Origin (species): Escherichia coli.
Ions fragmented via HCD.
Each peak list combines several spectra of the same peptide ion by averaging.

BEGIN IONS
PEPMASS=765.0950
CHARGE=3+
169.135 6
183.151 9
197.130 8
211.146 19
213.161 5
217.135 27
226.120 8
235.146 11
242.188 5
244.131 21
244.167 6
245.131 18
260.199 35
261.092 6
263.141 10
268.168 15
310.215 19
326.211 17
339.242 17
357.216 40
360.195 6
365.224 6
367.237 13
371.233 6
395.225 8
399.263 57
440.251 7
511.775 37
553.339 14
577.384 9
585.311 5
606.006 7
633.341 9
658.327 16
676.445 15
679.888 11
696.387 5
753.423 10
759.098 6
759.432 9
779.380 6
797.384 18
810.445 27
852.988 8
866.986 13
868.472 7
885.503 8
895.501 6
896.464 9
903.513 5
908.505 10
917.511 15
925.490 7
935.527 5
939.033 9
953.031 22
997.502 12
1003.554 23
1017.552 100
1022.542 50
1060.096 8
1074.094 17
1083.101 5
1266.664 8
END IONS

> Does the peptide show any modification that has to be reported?
No, none.

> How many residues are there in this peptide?
Residue count: 19.

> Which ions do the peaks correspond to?
260.199 y(2); 935.527 y(8); 696.387 y(12)(2+); 633.341 b(5); 395.225 b(6)(2+); 679.888 b(11)(2+); 753.423 b(12)(2+); 810.445 b(13)(2+); 866.986 b(14)(2+); 917.511 b(15)(2+); 953.031 b(16)(2+); 1017.552 b(17)(2+); 1074.094 b(18)(2+); 242.188 y(2)-H2O; 371.233 y(3)-H2O; 885.503 b(7)-NH3; 908.505 b(15)-H2O(2+); 759.098 precursor-H2O(3+); 759.432 precursor-NH3(3+); 360.195 int PYV

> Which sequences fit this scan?
#1 FTRIDRLPPYVFNITAELK	0.99

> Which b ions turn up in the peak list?
b5, b6, b11, b12, b13, b14, b15, b16, b17 and b18.

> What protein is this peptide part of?
Glutamate-pyruvate aminotransferase AlaC (alaC, P77434), residues 10 to 28.

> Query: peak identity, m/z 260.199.
It is y(2) at m/z 260.199: the last 2 residues (LK), charge 1+.

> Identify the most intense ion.
m/z 1017.552 is b(17)(2+): the first 17 residues (FTRIDRLPPYVFNITAE), charge 2+.